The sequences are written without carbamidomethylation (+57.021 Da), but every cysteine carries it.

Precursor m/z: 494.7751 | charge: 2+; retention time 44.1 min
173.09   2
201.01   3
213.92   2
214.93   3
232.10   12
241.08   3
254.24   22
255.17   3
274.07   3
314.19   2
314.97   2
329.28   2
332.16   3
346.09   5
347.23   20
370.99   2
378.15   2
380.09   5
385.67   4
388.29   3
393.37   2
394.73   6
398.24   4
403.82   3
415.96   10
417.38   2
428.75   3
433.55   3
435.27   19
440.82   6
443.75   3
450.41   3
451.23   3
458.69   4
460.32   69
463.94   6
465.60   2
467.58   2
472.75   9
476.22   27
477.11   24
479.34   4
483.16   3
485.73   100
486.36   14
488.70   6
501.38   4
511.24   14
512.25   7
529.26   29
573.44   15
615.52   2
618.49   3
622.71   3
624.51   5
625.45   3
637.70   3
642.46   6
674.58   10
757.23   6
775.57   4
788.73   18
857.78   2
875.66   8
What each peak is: 232.10 y2 +GR, 347.23 y3 +D, 460.32 y4 +L, 573.44 y5 +L, 674.58 y6 +T, 788.73 y7 +N, 875.66 y8 +S, 529.26 b5, 642.46 b6 +L, 398.24 b4-H2O, 511.24 b5-H2O, 624.51 b6-H2O, 485.73 p-H2O++
Sequence: LSNTLLDGR [99%]
Chemical formula: C41H73N13O15
Intensity explained: 53%
Cleavages seen: 7 of 8
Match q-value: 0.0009

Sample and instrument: Organism(s): Arabidopsis thaliana. Recorded for this sample: material: leaf; time: 6 weeks after germination; medium: soil, short-day; extract: Strep-Tactin XT affinity pull-down eluate. Peptides were produced with trypsin as the protease. Acquired on Q Exactive HF with CID. The fragment scans are low resolution (about ±0.5 m/z).